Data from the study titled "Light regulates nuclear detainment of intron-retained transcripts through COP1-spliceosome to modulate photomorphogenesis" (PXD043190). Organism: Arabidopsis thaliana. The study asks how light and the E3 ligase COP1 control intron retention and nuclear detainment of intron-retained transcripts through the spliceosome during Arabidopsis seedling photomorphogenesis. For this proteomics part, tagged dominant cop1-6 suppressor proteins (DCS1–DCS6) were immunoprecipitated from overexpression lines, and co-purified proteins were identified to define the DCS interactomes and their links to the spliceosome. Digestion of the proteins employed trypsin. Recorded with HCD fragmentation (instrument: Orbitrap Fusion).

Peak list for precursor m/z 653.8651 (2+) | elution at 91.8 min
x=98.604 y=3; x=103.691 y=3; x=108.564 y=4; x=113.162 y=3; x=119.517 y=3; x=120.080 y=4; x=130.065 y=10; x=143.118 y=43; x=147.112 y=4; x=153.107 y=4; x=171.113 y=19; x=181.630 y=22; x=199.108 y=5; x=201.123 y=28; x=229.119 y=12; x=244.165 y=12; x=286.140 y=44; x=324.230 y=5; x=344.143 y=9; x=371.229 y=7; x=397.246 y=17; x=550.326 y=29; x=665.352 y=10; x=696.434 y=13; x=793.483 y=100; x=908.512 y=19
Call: GIDIDPPILEPK
Confidence: 99%
Modified residues: none
Chemical formula: C60H99N13O19
Precursor error: -1.8 ppm
Share of listed intensity explained: 82%
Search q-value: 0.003
Precursor neutral mass: 1305.716 Da
Cleavage: one end was not made by the enzyme
Order not fixed by the main ion series: G1-I2, P7-E10
Assignments:
147.112 y1
244.165 y2
696.434 y6
793.483 y7
397.246 y7²⁺
908.512 y8
171.113 b2
286.140 b3
143.118 a2
201.123 internal ID-CO
229.119 internal ID
324.230 internal PIL
344.143 internal DID
550.326 internal PPILE